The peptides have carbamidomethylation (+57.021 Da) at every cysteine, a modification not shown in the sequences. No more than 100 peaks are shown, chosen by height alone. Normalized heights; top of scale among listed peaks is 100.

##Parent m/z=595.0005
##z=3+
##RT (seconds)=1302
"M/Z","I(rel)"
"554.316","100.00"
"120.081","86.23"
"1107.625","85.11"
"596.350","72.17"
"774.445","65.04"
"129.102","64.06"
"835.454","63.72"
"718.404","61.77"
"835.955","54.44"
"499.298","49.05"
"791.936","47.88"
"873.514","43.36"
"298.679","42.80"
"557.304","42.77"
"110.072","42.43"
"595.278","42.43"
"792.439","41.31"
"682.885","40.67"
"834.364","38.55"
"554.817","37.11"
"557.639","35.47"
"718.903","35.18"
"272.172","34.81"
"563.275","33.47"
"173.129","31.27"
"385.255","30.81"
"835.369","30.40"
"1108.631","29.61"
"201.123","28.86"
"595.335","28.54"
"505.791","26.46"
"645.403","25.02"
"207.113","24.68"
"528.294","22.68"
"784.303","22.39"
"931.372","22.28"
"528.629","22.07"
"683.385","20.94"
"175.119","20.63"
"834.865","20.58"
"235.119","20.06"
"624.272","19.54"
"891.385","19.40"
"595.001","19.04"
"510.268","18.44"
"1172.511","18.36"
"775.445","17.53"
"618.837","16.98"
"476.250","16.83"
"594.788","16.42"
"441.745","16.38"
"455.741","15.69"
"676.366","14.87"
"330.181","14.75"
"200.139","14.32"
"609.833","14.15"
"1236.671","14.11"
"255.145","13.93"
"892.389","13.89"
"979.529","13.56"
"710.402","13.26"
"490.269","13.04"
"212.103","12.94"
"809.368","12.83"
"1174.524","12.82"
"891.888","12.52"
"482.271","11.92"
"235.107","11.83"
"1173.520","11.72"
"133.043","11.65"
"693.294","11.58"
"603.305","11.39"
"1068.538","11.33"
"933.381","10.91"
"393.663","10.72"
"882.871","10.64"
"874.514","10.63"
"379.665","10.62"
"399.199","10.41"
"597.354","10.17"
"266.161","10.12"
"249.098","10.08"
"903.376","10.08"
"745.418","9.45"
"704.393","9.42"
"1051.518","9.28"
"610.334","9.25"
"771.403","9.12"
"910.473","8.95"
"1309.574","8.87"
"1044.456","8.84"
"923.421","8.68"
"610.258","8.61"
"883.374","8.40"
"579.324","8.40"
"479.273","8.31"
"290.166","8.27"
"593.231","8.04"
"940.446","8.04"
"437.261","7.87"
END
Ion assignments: 645.40 y5, 774.45 y6 +E, 873.51 y7 +V, 437.26 y7 2+, 505.79 y8 2+ +H, 1107.63 y9 +P, 554.32 y9 2+, 1236.67 y10 +E, 618.84 y10 2+, 682.89 y11 2+ +K, 718.40 y12 2+ +A, 479.27 y12 3+, 791.94 y13 2+ +F, 528.29 y13 3+, 835.45 y14 2+ +S, 557.30 y14 3+, 201.12 b2 +IS, 676.37 b6, 910.47 b8 +PH, 455.74 b8 2+, 129.10 y1-H2O, 609.83 y10-H2O 2+, 330.18 b3-H2O, 173.13 a2, 595.00 precursor 3+, 200.14 int. AK, 207.11 int. SF-CO, 235.11 int. SF, 235.12 int. PH, 476.25 int. FAKE, 499.30 int. QITR, 110.07 imm H, 120.08 imm F, 528.63 y13 3+ 13C, 554.82 y9 2+ 13C, 557.64 y14 3+ 13C, 595.34 precursor 3+ 13C, 610.33 y10-H2O 2+ 13C, 683.39 y11 2+ 13C, 718.90 y12 2+ 13C, 775.45 y6 13C, 792.44 y13 2+ 13C, 835.96 y14 2+ 13C, 874.51 y7 13C, 1108.63 y9 13C
Hits:
  ISFAKEPHVEQITRK (99%)
Modified residues: none
Formula: C80H131N23O23
Precursor error: +0.5 ppm
Bonds covered: 10 of 14
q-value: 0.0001
From protein: Peroxynitrite isomerase THAP4 (THAP4, Q8WY91)
Species: Homo sapiens
Neutral mass: 1781.980 Da

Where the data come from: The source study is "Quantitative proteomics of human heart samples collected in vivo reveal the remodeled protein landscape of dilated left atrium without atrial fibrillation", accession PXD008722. Organism: Homo sapiens. The sample: material: right atrium biopsy; clinical group: mitral valve regurgitation; fraction: 8. The digest was prepared with trypsin. Peptides were fragmented with HCD and the spectra were recorded on Q Exactive.